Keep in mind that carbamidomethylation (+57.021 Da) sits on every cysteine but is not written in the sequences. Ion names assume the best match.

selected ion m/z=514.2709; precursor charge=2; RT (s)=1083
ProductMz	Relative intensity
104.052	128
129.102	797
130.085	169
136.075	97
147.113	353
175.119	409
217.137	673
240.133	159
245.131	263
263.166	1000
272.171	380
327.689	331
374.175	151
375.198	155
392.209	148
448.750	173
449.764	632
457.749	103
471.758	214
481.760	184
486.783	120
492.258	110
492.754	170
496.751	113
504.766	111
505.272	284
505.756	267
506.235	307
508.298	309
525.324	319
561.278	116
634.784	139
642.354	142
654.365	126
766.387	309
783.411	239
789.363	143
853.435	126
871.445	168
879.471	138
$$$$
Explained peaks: 175.12 y1+ | 272.17 y2+ | 525.32 y4+ | 263.17 y4++ | 654.37 y5+ | 327.69 y5++ | 783.41 y6+ | 392.21 y6++ | 448.75 y7++ | 245.13 b2+ | 374.18 b3+ | 508.30 y4-NH3+ | 766.39 y6-NH3+ | 879.47 y7-NH3+ | 217.14 a2+ | 505.27 precursor-H2O++ | 505.76 precursor-NH3++ | 104.05 Imm-M
Peptide candidates:
1. MLEEPRPR (prob. 99%)
Chemical formula: C43H74N14O13S
Theoretical neutral mass: 1026.5280 Da
Matched intensity: 55%
Bond coverage: 6 of 7

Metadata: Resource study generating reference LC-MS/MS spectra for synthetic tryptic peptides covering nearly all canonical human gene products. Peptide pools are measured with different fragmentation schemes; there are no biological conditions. Sample details: run type: standard. Peptide fragmentation: HCD. No biological sample was used; the peptides were synthesised.